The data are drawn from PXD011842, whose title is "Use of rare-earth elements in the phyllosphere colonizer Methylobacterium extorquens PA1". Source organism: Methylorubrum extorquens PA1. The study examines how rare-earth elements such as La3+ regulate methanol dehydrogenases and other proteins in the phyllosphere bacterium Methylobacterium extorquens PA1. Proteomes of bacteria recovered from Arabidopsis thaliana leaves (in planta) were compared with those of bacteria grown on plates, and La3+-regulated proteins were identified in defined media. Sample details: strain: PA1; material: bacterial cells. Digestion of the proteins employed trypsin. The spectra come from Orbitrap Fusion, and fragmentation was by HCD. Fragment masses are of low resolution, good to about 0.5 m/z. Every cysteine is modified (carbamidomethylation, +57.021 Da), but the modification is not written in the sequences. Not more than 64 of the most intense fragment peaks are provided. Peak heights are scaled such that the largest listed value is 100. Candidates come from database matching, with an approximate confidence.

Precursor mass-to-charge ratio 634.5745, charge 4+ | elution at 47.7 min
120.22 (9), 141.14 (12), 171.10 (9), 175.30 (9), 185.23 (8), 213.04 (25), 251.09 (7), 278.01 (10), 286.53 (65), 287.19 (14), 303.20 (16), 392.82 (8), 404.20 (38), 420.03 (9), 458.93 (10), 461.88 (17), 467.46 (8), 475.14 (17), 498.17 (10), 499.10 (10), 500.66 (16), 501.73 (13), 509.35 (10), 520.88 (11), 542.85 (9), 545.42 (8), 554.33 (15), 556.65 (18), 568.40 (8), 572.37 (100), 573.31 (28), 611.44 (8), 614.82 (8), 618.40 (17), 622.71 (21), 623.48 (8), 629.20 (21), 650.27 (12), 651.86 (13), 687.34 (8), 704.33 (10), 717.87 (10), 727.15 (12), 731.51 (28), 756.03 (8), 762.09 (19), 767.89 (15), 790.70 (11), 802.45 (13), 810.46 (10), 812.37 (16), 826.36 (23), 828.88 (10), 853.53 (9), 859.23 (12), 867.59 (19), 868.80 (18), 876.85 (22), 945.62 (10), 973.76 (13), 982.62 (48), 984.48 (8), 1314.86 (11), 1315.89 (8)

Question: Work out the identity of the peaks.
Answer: 303.20 (y3 +GAR) | 404.20 (y4 +T) | 475.14 (y5 +A) | 572.37 (y6 +P) | 286.53 (y6^2+) | 687.34 (y7 +D) | 392.82 (y8^2+ +P) | 542.85 (y12^2+) | 611.44 (y13^2+ +H) | 810.46 (y17^2+) | 812.37 (y24^3+) | 251.09 (b4^2+) | 802.45 (b7 +PGF) | 458.93 (b8^2+ +N) | 509.35 (b9^2+ +T) | 762.09 (b14^2+) | 790.70 (b15^2+ +G) | 982.62 (b19^2+) | 554.33 (y6-18) | 867.59 (y18^2+ or b17-18^2+) | 120.22 (F immonium) | 573.31 (y6 M+1)

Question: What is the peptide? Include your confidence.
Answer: TDRQPGFNTLAIHAGATPDPATGAR (very high, 99%)

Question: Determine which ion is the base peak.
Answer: The peak at m/z 572.37 comes from y6, that is, the last 6 residues (PATGAR), charge 1+.

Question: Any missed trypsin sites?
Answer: 1; cleavage was missed after R3.

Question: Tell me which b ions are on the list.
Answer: b4, b7, b8, b9, b14, b15 and b19.

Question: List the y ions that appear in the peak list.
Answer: y3, y4, y5, y6, y7, y8, y12, y13, y17 and y24.